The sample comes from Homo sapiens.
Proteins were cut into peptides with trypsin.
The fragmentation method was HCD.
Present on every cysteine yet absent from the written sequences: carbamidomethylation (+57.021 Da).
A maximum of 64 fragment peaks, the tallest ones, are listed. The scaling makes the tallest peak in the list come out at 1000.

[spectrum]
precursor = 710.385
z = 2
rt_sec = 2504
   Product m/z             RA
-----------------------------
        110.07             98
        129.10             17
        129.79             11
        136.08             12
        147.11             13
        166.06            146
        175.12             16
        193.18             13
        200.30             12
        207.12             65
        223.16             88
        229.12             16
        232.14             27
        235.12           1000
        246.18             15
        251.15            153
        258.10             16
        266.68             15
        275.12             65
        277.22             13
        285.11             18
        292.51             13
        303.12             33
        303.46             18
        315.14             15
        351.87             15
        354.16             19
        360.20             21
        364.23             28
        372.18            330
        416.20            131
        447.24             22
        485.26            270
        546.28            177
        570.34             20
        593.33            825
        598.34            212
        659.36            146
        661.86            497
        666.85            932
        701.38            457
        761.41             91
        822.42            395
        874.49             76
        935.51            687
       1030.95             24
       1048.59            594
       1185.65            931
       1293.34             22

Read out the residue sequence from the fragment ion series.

A precursor at m/z 710.385 with charge 2+ means a neutral mass of 1418.755 Da.

y-ion ladder, read starting at the C-terminus, from H2O plus a proton (19.018):
y1 175.12: +156.10 = R
y2 232.14: +57.02 = G
y3 360.20: +128.06 = Q
y4 546.28: +186.08 = W
y5 659.36: +113.08 = L/I
y6 822.42: +163.06 = Y
y7 935.51: +113.09 = L/I
y8 1048.59: +113.08 = L/I
y9 1185.65: +137.06 = H
Whole peptide (MH+) minus the last y ion: 234.11 = a mass that would fit A + Y, or F + S, or H + P

b ions in order from the N-terminus, measured from a proton (1.007):
b2 235.12: +234.11 = a mass that would fit A + Y, or F + S, or H + P
b3 372.18: +137.06 = H
b4 485.26: +113.08 = L/I
b5 598.34: +113.08 = L/I
b6 761.41: +163.07 = Y
b7 874.49: +113.08 = L/I

What the steps support is {234.11}HLLYLWQGR; they leave the rest open. Mass does not tell L from I, so L stands for either.

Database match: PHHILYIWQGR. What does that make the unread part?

234.11: PH, 234.112 by calculation
Calculated mass 1418.757 Da; observed 1418.755 Da.

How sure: 99%
Labelled peaks:
ion	m/z
b2	235.12
y9	1185.65
y9++	593.33
y7	935.51
y8	1048.59
y10++	661.86
precursor-H2O++	701.38
y6	822.42
b3	372.18
b4	485.26
b5	598.34
y4	546.28
internal HI	251.15
y5	659.36
immonium H	110.07
b6	761.41
internal HI-CO	223.16
b7	874.49
internal HH	275.12
a2	207.12
internal HIL	364.23
y2	232.14
y3	360.20
b3-H2O	354.16
y1	175.12
internal WQ	315.14
immonium Y	136.08